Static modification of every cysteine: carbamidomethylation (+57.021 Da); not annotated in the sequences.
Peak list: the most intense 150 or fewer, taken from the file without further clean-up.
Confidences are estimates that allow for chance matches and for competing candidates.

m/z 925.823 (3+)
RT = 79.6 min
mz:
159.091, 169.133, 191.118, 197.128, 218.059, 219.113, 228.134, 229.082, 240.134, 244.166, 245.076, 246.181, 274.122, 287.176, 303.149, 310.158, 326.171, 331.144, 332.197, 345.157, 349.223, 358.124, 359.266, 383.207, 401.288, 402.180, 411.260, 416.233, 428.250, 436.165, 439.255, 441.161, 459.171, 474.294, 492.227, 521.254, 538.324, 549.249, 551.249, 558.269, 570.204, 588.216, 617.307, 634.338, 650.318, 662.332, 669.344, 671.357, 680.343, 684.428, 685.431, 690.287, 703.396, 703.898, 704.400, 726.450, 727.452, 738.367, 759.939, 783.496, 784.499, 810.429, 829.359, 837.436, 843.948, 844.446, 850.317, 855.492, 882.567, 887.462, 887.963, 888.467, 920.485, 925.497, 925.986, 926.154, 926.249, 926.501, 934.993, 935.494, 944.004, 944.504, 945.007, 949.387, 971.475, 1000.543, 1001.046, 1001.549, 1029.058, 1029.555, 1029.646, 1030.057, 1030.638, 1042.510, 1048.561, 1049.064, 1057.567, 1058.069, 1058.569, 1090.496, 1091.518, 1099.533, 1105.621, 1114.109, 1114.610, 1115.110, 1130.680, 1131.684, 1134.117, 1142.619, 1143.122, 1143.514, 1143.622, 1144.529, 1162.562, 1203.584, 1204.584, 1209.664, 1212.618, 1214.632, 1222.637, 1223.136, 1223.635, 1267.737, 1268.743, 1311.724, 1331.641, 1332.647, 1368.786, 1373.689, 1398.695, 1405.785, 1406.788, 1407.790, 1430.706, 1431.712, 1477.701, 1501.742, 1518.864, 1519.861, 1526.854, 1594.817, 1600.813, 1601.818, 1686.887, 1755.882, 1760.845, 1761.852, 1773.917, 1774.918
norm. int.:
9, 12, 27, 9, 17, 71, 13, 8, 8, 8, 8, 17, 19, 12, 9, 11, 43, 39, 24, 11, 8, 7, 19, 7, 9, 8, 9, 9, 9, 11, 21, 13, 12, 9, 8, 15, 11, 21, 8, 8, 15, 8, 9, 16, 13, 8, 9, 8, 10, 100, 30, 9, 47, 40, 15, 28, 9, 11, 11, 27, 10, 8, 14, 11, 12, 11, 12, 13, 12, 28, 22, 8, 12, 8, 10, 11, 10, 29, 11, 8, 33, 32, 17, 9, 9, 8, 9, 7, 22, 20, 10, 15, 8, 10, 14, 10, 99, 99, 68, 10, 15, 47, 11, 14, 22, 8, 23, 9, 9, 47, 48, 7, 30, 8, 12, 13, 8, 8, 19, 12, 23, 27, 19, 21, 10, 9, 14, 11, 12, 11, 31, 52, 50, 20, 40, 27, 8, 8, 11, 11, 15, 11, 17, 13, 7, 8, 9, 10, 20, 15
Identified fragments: 246.181 (y2) | 359.266 (y3) | 474.294 (y4) | 684.428 (y6) | 783.496 (y7) | 882.567 (y8) | 1130.680 (y10) | 1267.737 (y11) | 1368.786 (y12) | 1526.854 (y14) | 1686.887 (y15) | 843.948 (y15++) | 1773.917 (y16) | 887.462 (y16++) | 944.004 (y17++) | 1000.543 (y18++) | 1029.058 (y19++) | 1057.567 (y20++) | 1114.109 (y21++) | 1142.619 (y22++) | 1222.637 (y23++) | 219.113 (b2) | 332.197 (b3) | 492.227 (b4) | 549.249 (b5) | 662.332 (b6) | 934.993 (y17-H2O++) | 1048.561 (y20-H2O++) | 191.118 (a2) | 521.254 (a5) | 634.338 (a6) | 169.133 (int. VP-CO) | 197.128 (int. VP) | 218.059 (int. CG) | 228.134 (int. GIG) | 274.122 (int. LC) | 326.171 (int. PLD) | 331.144 (int. LCG) | 345.157 (int. ALC) | 402.180 (int. ALCG) | 439.255 (int. PLDL) | 538.324 (int. PLDLV) | 685.431 (y6 isotope) | 784.499 (y7 isotope) | 844.446 (y15++ isotope) | 887.963 (y16++ isotope) | 888.467 (y16++ 2nd isotope) | 935.494 (y17-H2O++ isotope) | 944.504 (y17++ isotope) | 945.007 (y17++ 2nd isotope) | 1001.046 (y18++ isotope) | 1001.549 (y18++ 2nd isotope) | 1029.555 (y19++ isotope) | 1030.057 (y19++ 2nd isotope) | 1049.064 (y20-H2O++ isotope) | 1058.069 (y20++ isotope) | 1058.569 (y20++ 2nd isotope) | 1114.610 (y21++ isotope) | 1115.110 (y21++ 2nd isotope) | 1131.684 (y10 isotope) | 1143.122 (y22++ isotope) | 1143.622 (y22++ 2nd isotope) | 1223.136 (y23++ isotope) | 1223.635 (y23++ 2nd isotope) | 1268.743 (y11 isotope) | 1774.918 (y16 isotope)
Plausible peptides:
#1 FALCGIGGILSCGTTHTFVVPLDLVK [very strong]
Formula: C126H203N31O35S2
Calculated monoisotopic mass: 2774.4499 Da
Share of listed intensity explained: 57%
Backbone bonds with an ion: 20 of 25
Peptide ends: one end was not made by the enzyme

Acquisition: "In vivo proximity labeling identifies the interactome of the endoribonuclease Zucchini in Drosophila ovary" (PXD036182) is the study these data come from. Sample: Drosophila melanogaster. Recorded for this sample: material: ovary; genotype: transgenic Zucchini-TurboID; treatment: bait: Zucchini-TurboID; extract: streptavidin-enriched biotinylated peptides. The peptides result from digestion with trypsin. Acquisition details: instrument Orbitrap Eclipse, fragmentation HCD.